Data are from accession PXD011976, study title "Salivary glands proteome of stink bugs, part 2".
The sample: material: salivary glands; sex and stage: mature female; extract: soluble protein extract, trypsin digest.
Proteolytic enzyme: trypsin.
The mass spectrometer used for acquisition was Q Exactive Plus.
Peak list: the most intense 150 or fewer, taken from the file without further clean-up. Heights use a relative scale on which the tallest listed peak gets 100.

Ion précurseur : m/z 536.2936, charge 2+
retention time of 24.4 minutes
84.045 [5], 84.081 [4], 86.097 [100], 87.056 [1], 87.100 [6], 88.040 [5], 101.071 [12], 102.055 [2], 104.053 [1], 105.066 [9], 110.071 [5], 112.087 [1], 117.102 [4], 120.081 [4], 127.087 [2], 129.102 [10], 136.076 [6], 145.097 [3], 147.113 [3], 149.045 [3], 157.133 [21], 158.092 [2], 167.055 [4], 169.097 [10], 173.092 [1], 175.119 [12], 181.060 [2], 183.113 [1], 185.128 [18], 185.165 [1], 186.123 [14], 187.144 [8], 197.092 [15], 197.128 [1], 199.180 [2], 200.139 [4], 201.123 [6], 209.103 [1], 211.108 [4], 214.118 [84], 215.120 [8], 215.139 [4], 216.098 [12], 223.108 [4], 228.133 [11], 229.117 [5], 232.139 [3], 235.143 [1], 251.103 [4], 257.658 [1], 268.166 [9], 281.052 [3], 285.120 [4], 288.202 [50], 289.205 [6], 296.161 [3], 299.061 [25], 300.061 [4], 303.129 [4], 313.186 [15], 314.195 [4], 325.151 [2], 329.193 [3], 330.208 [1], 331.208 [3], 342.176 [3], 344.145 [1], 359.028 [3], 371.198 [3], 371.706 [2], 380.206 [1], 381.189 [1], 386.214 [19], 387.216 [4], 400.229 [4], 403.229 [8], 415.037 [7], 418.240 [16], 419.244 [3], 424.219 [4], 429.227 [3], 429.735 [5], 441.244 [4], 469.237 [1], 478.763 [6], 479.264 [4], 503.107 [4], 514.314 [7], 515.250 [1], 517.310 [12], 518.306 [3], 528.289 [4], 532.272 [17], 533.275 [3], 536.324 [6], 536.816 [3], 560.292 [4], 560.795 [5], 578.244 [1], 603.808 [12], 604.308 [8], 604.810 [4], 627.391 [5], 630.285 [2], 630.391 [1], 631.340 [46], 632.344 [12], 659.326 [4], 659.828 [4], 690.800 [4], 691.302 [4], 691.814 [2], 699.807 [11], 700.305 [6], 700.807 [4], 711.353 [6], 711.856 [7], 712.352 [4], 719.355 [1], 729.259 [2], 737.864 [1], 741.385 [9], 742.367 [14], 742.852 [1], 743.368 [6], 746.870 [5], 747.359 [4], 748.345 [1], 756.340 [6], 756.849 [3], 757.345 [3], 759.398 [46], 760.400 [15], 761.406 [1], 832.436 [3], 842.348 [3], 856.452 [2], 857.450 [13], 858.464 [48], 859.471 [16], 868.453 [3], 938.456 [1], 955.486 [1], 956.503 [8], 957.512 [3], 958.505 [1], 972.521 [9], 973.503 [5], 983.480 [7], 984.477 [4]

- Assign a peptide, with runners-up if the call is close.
  VNVQVEDLR
Est. probability: 0.99
Could also be: n/a

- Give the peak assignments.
  - 86.10: imm. L/I
- 214.12: b2
- 288.20: y2
- 858.46: y7
- 759.40: y6
- 631.34: y5
- 532.27: y4
- 859.47: y7 13C
- 760.40: y6 13C
- 313.19: b3
- 197.09: b2-NH3
- 742.37: y6-NH3
- 186.12: a2
- 101.07: imm. Q
- 175.12: y1
- 632.34: y5 13C
- 228.13: VQ internal
- 741.39: y6-H2O
- 215.12: b2 13C
- 403.23: y3
- 743.37: y6-NH3 13C
- 201.12: VE-CO internal
- 289.21: y2 13C
- 87.10: imm. L/I 13C
- 229.12: VE internal
- 429.74: y7^2
- 84.05: imm. E-H2O
- 88.04: imm. D
- 211.11: VE-H2O internal
- 424.22: b4-NH3
- 441.24: b4
- 200.14: VQ-CO internal
- 296.16: b3-NH3
- 533.28: y4 13C
- 371.20: y6-H2O^2
- 342.18: NVQ internal
- 102.06: imm. E
- 158.09: y1-NH3
- 87.06: imm. N
- 761.41: y6 13C2
- 112.09: imm. R-NH3
- 515.25: y4-NH3
- 955.49: y8-NH3
- 380.21: y6^2
- 344.15: VED internal

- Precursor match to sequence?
  The error is +0.6 ppm, given a calculated m/z of 536.2933.

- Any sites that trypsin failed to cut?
  The peptide contains none.

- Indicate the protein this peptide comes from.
  NSFL1 cofactor p47 (NEZAVI_LOCUS12917, A0A9P0MW04), residues 261 to 269.